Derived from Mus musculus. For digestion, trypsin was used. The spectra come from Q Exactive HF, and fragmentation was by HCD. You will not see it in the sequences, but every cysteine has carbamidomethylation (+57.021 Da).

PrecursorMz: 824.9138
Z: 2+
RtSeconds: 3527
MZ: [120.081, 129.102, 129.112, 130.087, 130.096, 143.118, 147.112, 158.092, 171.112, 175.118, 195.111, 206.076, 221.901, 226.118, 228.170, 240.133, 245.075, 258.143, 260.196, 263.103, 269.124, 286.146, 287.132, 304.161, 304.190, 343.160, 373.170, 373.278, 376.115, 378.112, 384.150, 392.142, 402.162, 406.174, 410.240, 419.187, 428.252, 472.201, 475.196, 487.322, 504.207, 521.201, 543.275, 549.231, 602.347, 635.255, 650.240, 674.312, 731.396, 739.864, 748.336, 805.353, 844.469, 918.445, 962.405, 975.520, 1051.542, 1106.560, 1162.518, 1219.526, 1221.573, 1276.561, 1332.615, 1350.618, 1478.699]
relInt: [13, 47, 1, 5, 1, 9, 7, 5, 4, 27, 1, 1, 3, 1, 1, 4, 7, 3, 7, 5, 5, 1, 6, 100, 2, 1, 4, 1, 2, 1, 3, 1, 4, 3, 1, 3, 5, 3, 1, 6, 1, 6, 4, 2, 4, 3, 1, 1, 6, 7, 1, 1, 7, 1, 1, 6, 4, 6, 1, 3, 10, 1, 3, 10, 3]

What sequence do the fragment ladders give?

For precursor m/z 824.9138 and charge 2+: neutral mass 1647.813 Da.

Start at 19.018 (water plus a proton) and follow the y series from the C-terminus:
y1 147.112: +128.094 = K
y2 260.196: +113.084 = L/I
y3 373.278: +113.082 = L/I
y4 487.322: +114.044 = N
y5 602.347: +115.025 = D
y6 731.396: +129.049 = E
y7 844.469: +113.073 = L/I
y8 975.520: +131.051 = M
y9 1106.560: +131.040 = M
y10 1221.573: +115.013 = D
y11 1350.618: +129.045 = E
y12 1478.699: +128.081 = K
What is left from the last y ion to MH+: 170.12 = a gap consistent with A + V, or G + L/I

b-ion ladder, read starting at the N-terminus, from a single proton (1.007):
b2 171.112: +170.105 = a gap consistent with A + V, or G + L/I
b4 428.252: +257.140 = a gap consistent with E + K, or R + T
b5 543.275: +115.023 = D
b6 674.312: +131.037 = M
b7 805.353: +131.041 = M
b8 918.445: +113.092 = L/I
b10 1162.518: +244.073 = a gap consistent with D + E, or M(+15.99) + P
b11 1276.561: +114.043 = N
Remainder from the last b ion to MH+ minus water: 354.25 = a gap that this step does not resolve

That gives [gap 170.105]KEDMMLEDNLLK; these steps do not settle the rest. I and L are not distinguished.

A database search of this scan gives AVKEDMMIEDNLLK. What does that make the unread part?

The gap of 170.105 is AV, calculated 170.106.
Peptide mass: 1647.821 Da (calculated).

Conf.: firm
Annotation: [(129.102, "y1-H2O"), (1221.573, "y10"), (1350.618, "y11"), (143.118, "a2"), (739.864, "y12 2+"), (260.196, "y2"), (147.112, "y1"), (844.469, "y7"), (975.520, "y8"), (487.322, "y4"), (731.396, "y6"), (1106.560, "y9"), (428.252, "b4"), (130.087, "y1-NH3"), (543.275, "b5"), (171.112, "b2"), (373.170, "KED internal"), (602.347, "y5"), (1478.699, "y12"), (1332.615, "y11-H2O"), (472.201, "IEDN internal"), (376.115, "EDM internal"), (373.278, "y3"), (343.160, "DNL internal"), (805.353, "b7"), (918.445, "b8"), (1276.561, "b11"), (504.207, "KEDM internal"), (378.112, "DMM internal"), (674.312, "b6"), (1162.518, "b10"), (410.240, "b4-H2O")]